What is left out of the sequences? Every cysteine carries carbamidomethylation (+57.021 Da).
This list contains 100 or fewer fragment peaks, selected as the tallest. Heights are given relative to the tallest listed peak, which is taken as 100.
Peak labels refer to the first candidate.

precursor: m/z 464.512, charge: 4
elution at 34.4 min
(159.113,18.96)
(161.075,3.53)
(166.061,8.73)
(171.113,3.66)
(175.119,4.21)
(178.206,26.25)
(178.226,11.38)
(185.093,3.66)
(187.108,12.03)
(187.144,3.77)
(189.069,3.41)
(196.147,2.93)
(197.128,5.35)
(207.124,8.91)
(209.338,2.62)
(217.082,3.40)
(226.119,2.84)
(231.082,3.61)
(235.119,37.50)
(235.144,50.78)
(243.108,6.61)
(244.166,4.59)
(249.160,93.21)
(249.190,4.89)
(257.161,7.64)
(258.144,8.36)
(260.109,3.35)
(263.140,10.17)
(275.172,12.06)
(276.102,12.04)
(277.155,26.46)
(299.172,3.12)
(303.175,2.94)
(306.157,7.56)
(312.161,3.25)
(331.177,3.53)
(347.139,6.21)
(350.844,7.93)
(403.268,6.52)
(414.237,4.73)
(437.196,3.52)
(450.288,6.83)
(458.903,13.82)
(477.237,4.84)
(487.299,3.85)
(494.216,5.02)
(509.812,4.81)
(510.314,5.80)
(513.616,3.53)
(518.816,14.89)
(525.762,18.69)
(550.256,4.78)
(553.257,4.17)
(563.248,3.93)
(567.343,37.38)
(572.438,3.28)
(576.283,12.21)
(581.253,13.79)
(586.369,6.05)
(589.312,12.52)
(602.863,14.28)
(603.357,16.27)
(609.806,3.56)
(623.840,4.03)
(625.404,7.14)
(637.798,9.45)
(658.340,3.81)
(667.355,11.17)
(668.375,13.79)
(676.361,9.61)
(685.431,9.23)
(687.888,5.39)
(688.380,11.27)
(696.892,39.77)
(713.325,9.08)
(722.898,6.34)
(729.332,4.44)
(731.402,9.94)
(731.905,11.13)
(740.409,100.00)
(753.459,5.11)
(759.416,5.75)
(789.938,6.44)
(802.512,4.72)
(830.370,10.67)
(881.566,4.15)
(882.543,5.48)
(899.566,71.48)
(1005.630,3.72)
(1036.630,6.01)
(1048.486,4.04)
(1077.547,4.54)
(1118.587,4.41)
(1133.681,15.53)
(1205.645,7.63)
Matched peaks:
int(VS-CO): 159.11
int(GM-CO): 161.08
int(PS): 185.09
int(VS): 187.11
int(GM): 189.07
int(PH-CO): 207.12
int(PH): 235.12
int(YV-CO): 235.14
a(2): 249.16
y(2)-H2O: 257.16
y(2)-NH3: 258.14
int(GMA): 260.11
int(YV): 263.14
y(2): 275.17
int(SGM): 276.10
b(2): 277.16
int(APH): 306.16
int(SGMA): 347.14
y(3): 403.27
int(MAPH): 437.20
y(8)++: 450.29
y(9)-H2O++: 509.81
y(9)-H2O++ iso1: 510.31
y(9)++: 518.82
y(10)++: 567.34
y(11)++: 602.86
int(PSLAKK): 625.40
y(12)++: 668.38
y(13)-H2O++: 687.89
y(13)-NH3++: 688.38
y(13)++: 696.89
y(14)-H2O++: 731.40
y(14)-NH3++: 731.91
y(14)++: 740.41
y(15)++: 789.94
y(7): 802.51
y(8)-H2O: 881.57
y(8)-NH3: 882.54
y(8): 899.57
y(9): 1036.63
y(10): 1133.68
Best match: IYVSGMAPHPSLAKKQK - 99%
Modified residues: none | Elemental formula: C84H139N23O22S | Monoisotopic mass: 1854.0186 Da | Backbone bonds with an ion: 11 of 16 | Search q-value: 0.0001

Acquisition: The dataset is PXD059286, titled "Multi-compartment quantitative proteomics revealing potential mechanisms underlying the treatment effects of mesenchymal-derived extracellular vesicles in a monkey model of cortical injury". Species: Macaca mulatta. Sample details: material: depleted plasma; health: cortical injury of primary motor cortex; time: 14 days after injury (before second infusion). The protease here was trypsin. Measured on Orbitrap Fusion Lumos (HCD).